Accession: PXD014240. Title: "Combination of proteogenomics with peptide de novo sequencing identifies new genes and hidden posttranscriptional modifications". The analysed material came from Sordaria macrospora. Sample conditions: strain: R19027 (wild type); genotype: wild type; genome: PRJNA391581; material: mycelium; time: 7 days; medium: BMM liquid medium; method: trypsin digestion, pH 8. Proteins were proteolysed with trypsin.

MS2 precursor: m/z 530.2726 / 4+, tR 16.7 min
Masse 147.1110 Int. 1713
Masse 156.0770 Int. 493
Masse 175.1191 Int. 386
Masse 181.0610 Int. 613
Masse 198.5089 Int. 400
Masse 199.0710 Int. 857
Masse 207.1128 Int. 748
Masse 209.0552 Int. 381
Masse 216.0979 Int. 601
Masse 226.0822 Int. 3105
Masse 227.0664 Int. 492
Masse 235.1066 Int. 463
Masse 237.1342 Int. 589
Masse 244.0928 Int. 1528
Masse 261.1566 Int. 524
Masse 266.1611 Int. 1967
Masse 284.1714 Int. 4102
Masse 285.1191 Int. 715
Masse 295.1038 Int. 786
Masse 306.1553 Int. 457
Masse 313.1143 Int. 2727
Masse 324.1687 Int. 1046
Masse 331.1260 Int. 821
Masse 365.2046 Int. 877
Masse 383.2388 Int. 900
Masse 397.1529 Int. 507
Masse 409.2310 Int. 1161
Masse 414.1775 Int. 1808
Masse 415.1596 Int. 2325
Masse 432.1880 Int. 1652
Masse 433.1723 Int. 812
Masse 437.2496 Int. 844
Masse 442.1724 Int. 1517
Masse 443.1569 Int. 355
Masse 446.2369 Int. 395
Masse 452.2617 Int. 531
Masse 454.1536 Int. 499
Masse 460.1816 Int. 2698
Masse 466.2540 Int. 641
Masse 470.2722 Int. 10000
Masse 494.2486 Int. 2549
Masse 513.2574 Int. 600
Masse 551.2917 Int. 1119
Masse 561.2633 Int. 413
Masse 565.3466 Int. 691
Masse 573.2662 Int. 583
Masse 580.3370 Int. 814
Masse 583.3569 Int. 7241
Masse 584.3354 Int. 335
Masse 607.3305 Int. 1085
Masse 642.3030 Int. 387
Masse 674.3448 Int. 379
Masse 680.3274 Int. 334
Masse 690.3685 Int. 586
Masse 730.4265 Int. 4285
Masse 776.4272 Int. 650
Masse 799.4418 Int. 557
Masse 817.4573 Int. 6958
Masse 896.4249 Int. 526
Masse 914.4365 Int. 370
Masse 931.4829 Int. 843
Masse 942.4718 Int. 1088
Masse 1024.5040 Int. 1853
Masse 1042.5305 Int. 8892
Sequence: ARHEITQTGIAEHLDGQNK
Confidence: 90%
Monoisotopic mass: 2117.0614 Da
Share of listed intensity explained: 10%
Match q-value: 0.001
Protein: Uncharacterized protein (SMACR_00508, A0A8S9A3A0)
Residues: 389-407
Species: Sordaria macrospora
Measured neutral mass: 2117.061 Da
Termini: one end was not made by the enzyme
Fragment assignments: 147.1110 y(1) +K; 261.1566 y(2) +N; 446.2369 y(4) +GQ; 561.2633 y(5) +D; 674.3448 y(6) +L; 365.2046 b(3) +ARH; 494.2486 b(4) +E; 607.3305 b(5) +I; 690.3685 b(6)-H2O; 466.2540 a(4)